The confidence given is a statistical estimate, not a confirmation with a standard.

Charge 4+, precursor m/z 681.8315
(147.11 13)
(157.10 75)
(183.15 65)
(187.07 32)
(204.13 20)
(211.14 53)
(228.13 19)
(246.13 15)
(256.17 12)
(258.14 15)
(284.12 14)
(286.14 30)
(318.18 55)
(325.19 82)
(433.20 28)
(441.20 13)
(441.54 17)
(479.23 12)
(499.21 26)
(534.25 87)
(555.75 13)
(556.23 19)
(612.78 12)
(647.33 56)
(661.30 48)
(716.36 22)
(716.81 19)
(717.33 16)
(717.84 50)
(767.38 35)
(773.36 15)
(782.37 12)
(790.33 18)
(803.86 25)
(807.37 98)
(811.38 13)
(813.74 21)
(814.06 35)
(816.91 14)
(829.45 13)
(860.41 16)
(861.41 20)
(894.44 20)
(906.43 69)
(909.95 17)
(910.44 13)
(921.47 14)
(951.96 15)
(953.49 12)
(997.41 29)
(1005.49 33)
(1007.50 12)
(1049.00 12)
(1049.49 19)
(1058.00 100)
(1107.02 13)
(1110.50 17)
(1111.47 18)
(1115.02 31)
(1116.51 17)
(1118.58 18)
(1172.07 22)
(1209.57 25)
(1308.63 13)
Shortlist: {"VGEPLNPDDFHRNDIVVC(+57.02)LTDNGK": 0.99}
PTMs: carbamidomethylation on C18; Calculated mass: 2723.2973 Da; Error: -0.2 ppm; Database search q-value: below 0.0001; From protein: Uncharacterized protein (B9G79_06935, A0A1Z3ND89); Residues: 5-28; Species: Bdellovibrio bacteriovorus; Measured neutral mass: 2723.297 Da; Residues whose order the peaks leave open: V1-G2, P4-L5, P7-D8, F10-D14
Marked peaks: 147.11: y1, 204.13: y2, 318.18: y3, 433.20: y4, 534.25: y5, 647.33: y6, 807.37: y7, 906.43: y8, 1005.49: y9, 1118.58: y10, 894.44: y15²⁺, 951.96: y16²⁺, 1058.00: y18²⁺, 1115.02: y19²⁺, 813.74: y21³⁺, 157.10: b2, 286.14: b3, 803.86: b14²⁺, 860.41: b15²⁺, 909.95: b16²⁺, 790.33: y7-NH3, 1049.00: y18-H2O²⁺, 1049.49: y18-NH3²⁺, 258.14: a3, 183.15: PL-CO internal, 187.07: GE internal, 211.14: PL internal, 228.13: LN internal, 284.12: GEP internal, 325.19: PLN internal, 814.06: y21³⁺ isotope

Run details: Recorded for this sample: organism: Bdellovibrio bacteriovorus; material: cells; extract: whole cell extract; method: Q Exactive, HCD, 120 min gradient. The peptides result from digestion with trypsin. Fragmentation method: HCD.